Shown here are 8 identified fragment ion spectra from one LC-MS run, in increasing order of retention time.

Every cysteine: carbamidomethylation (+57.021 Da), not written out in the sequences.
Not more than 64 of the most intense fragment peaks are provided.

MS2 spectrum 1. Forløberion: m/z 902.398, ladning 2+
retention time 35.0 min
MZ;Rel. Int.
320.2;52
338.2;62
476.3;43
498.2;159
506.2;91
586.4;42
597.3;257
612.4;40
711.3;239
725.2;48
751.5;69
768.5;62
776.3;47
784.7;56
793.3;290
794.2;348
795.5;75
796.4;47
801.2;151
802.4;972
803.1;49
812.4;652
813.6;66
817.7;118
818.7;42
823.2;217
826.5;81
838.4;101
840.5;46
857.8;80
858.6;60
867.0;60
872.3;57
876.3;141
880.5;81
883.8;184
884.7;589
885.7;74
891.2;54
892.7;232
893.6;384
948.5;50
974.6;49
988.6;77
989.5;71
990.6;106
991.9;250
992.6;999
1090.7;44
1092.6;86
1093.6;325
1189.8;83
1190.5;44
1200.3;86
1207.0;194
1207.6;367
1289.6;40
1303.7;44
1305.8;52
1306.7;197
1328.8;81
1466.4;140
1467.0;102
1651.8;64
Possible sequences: {"AEHCVNTPGSFQCYK[Label:13C(6)]": "secure"}
Calculated monoisotopic mass: 1802.7812 Da
Fragment ions: y3 = 476.3, y5 = 751.5, y6 = 838.4, y8 = 992.6, y9 = 1093.6, y10 = 1207.6, y11 = 1306.7, y13++ = 802.4, y14++ = 867.0, b3 = 338.2, b4 = 498.2, b5 = 597.3, b6 = 711.3, b7 = 812.4, b12 = 1328.8, b14 = 1651.8, b14++ = 826.5, y4-H2O = 586.4, y8-H2O = 974.6, y10-NH3 = 1190.5, y11-NH3 = 1289.6, b3-H2O = 320.2, b9-H2O = 948.5, parent-H2O++ = 893.6

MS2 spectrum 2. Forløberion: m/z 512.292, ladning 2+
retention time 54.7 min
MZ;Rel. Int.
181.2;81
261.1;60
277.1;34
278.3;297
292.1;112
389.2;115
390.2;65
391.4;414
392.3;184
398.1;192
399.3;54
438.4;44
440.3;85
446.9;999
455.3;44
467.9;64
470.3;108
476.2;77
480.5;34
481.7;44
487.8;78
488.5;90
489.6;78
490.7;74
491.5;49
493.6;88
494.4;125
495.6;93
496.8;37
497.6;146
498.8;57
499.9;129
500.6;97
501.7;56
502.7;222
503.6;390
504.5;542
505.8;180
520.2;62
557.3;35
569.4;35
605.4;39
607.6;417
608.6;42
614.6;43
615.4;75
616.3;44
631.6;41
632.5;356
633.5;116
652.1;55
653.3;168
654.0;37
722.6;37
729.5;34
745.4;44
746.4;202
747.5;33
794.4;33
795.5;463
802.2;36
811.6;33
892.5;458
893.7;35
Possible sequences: {"MPYQILPR[Label:13C(6)]": "secure"}
Calculated monoisotopic mass: 1022.5679 Da
Fragment ions: y1 = 181.2, y2 = 278.3, y3 = 391.4, y4 = 504.5, y5 = 632.5, y6 = 795.5, y7 = 892.5, y7++ = 446.9, b4 = 520.2, b6 = 746.4, b6-NH3 = 729.5, a5 = 605.4, parent-H2O++ = 503.6, b6 iso1 = 747.5, y7 iso1 = 893.7

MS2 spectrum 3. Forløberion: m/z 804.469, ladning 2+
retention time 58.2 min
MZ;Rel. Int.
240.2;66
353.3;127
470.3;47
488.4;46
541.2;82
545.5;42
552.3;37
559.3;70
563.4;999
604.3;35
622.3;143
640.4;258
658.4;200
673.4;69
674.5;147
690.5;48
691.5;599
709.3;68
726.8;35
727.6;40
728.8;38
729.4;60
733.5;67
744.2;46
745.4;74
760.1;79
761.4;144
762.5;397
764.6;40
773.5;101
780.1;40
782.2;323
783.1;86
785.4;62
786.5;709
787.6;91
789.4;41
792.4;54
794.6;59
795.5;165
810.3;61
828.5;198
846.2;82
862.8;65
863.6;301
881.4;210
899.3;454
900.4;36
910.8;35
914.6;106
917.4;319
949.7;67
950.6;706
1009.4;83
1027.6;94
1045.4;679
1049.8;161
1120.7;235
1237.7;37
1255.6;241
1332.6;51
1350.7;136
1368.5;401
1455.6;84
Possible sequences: {"TLTTAAVSTAQPILSK[Label:13C(6)]": "secure"}
Calculated monoisotopic mass: 1606.9237 Da
Fragment ions: y2 = 240.2, y3 = 353.3, y5 = 563.4, y6 = 691.5, y7 = 762.5, y8 = 863.6, y9 = 950.6, y10 = 1049.8, y11 = 1120.7, b5 = 488.4, b6 = 559.3, b7 = 658.4, b8 = 745.4, b10 = 917.4, b13 = 1255.6, y5-H2O = 545.5, y6-H2O = 673.4, y6-NH3 = 674.5, b5-H2O = 470.3, b6-H2O = 541.2, b7-H2O = 640.4, b9-H2O = 828.5, b11-H2O = 1027.6, b13-H2O = 1237.7, b14-H2O = 1350.7, parent-H2O++ = 795.5

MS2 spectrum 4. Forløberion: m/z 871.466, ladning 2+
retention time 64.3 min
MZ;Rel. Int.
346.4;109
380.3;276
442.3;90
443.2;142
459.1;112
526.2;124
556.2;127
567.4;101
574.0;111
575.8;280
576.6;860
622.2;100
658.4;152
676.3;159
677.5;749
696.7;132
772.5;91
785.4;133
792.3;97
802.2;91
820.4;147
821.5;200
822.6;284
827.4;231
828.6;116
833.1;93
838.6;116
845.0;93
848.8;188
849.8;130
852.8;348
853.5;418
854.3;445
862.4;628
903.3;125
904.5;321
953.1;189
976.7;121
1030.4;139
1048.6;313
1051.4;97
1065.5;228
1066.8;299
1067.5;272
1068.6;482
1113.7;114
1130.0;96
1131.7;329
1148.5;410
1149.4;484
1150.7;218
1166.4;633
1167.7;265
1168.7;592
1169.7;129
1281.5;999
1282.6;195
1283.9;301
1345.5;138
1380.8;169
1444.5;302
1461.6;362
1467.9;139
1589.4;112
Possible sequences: {"CNSVLTYNLTPVVQK[Label:13C(6)]": "secure"}
Calculated monoisotopic mass: 1740.9176 Da
Fragment ions: y3 = 380.3, y5 = 576.6, y6 = 677.5, y8 = 904.5, y9 = 1067.5, y10 = 1168.7, y11 = 1281.5, y12 = 1380.8, y13 = 1467.9, b5 = 574.0, b9 = 1065.5, b10 = 1166.4, b13 = 1461.6, y7-H2O = 772.5, y10-H2O = 1150.7, b4-H2O = 443.2, b5-H2O = 556.2, b6-NH3 = 658.4, b7-H2O = 820.4, b10-H2O = 1148.5, b12-NH3 = 1345.5, parent-H2O++ = 862.4, y10 iso1 = 1169.7, y11 iso1 = 1282.6

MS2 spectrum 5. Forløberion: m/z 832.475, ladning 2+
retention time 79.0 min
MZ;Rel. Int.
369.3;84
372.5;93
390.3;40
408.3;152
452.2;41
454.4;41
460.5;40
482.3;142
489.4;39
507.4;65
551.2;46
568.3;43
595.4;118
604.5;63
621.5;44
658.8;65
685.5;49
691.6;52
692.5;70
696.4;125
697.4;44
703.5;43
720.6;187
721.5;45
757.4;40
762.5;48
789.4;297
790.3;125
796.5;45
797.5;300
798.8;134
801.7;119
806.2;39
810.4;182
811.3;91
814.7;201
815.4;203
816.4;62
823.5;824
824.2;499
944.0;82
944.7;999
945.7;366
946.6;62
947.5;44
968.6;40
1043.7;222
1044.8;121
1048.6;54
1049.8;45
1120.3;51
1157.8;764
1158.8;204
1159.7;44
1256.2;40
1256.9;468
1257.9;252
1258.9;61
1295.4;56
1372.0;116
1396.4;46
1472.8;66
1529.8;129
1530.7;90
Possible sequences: {"K[Label:13C(6)]GTDVNVFTTILTSR[Label:13C(6)]": "secure"}
Calculated monoisotopic mass: 1662.9343 Da
Fragment ions: y3 = 369.3, y4 = 482.3, y5 = 595.4, y6 = 696.4, y7 = 797.5, y8 = 944.7, y9 = 1043.7, y10 = 1157.8, y11 = 1256.9, y12 = 1372.0, y13 = 1472.8, y14 = 1529.8, b4 = 408.3, b5 = 507.4, b6 = 621.5, b7 = 720.6, b9 = 968.6, b4-H2O = 390.3, b5-H2O = 489.4, b6-NH3 = 604.5, b7-NH3 = 703.5, a7 = 692.5, parent-H2O++ = 823.5, y6 iso1 = 697.4, b7 iso1 = 721.5, y8 iso1 = 945.7, y9 iso1 = 1044.8, y10 iso1 = 1158.8, y11 iso1 = 1257.9, y14 iso1 = 1530.7

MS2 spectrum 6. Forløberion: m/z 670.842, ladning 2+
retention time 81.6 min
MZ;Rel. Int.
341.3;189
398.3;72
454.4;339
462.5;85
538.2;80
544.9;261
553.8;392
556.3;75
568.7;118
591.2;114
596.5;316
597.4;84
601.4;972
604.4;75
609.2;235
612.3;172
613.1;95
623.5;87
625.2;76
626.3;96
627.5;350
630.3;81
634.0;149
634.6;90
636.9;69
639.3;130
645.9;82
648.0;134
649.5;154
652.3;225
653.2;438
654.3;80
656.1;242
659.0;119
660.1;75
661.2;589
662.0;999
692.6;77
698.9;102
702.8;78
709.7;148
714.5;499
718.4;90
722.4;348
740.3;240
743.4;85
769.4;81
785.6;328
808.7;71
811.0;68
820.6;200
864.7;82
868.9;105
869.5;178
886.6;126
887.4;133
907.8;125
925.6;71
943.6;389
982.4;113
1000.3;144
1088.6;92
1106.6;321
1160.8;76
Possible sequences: {"SFYGTALFLCR[Label:13C(6)]": "secure"}
Calculated monoisotopic mass: 1339.6690 Da
Fragment ions: y2 = 341.3, y3 = 454.4, y4 = 601.4, y5 = 714.5, y6 = 785.6, y7 = 886.6, y8 = 943.6, y9 = 1106.6, y9++ = 553.8, b3 = 398.3, b5 = 556.3, b7 = 740.3, b8 = 887.4, b10 = 1160.8, y8-H2O = 925.6, y9-H2O = 1088.6, b5-H2O = 538.2, b6-H2O = 609.2, b7-H2O = 722.4, b6 or y10++ = 627.5, b8-H2O or y7-NH3 = 869.5, parent-H2O++ = 662.0

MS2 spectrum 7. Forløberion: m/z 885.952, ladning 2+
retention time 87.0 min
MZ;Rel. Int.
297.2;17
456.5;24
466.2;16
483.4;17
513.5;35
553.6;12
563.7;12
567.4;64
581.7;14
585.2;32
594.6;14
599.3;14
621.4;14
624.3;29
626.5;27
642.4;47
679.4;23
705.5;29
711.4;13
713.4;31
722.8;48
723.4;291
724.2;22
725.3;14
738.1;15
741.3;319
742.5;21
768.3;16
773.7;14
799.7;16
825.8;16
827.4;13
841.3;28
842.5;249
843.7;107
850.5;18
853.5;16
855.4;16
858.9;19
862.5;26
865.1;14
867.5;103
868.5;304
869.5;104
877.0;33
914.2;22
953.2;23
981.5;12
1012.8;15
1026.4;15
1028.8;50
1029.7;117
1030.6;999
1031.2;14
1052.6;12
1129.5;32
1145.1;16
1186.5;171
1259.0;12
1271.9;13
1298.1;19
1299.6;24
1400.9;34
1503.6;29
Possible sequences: {"AAVETLGVPCFLGGMSR[Label:13C(6)]": "secure"}
Calculated monoisotopic mass: 1769.8900 Da
Fragment ions: y4 = 456.5, y5 = 513.5, y6 = 626.5, y9 = 1030.6, y10 = 1129.5, y11 = 1186.5, y12 = 1299.6, y13 = 1400.9, b6 = 585.2, b7 = 642.4, b8 = 741.3, b15 = 1503.6, b6-H2O = 567.4, b7-H2O = 624.3, b8-H2O = 723.4, a8 = 713.4, parent-H2O++ = 877.0, b8 iso1 = 742.5

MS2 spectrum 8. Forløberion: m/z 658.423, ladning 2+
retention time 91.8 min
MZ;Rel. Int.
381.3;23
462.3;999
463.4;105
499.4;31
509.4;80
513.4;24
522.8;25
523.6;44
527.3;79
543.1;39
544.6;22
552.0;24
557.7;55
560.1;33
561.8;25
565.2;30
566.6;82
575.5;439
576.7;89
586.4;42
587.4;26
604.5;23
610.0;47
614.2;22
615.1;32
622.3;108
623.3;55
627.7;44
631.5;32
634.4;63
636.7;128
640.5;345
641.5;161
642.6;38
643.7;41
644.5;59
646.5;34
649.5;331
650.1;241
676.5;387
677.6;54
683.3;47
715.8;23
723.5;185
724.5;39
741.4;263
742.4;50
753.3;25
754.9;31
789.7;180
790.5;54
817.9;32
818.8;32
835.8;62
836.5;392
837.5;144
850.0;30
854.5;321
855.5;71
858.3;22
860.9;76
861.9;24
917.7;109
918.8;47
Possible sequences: {"ALTLGALTLPLAR[Label:13C(6)]": "secure"}
Calculated monoisotopic mass: 1314.8331 Da
Fragment ions: y4 = 462.3, y5 = 575.5, y6 = 676.5, y7 = 789.7, y9 = 917.7, y11++ = 566.6, b6 = 527.3, b7 = 640.5, b8 = 741.4, b9 = 854.5, b4-H2O = 381.3, b6-H2O = 509.4, b8-H2O = 723.5, parent-H2O++ = 649.5, y4 iso1 = 463.4, y5 iso1 = 576.7, b7 iso1 = 641.5, y6 iso1 = 677.6, b8-H2O iso1 = 724.5, b8 iso1 = 742.4, y7 iso1 = 790.5, b9 iso1 = 855.5, y9 iso1 = 918.8

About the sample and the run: Source organism: Mus musculus. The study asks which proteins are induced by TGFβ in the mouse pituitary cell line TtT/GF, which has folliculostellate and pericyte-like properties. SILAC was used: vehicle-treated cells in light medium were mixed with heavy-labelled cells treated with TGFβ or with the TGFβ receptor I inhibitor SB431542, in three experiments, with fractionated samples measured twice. Sample details: strain: TtT/GF; material: cultured cells; silac mix: vehicle (light) and SB431542 TGFβ receptor I inhibitor (heavy); fraction: fraction 20. Proteins were cut into peptides with trypsin. Which instrument? LTQ Orbitrap. Fragment tolerance: 0.5 m/z.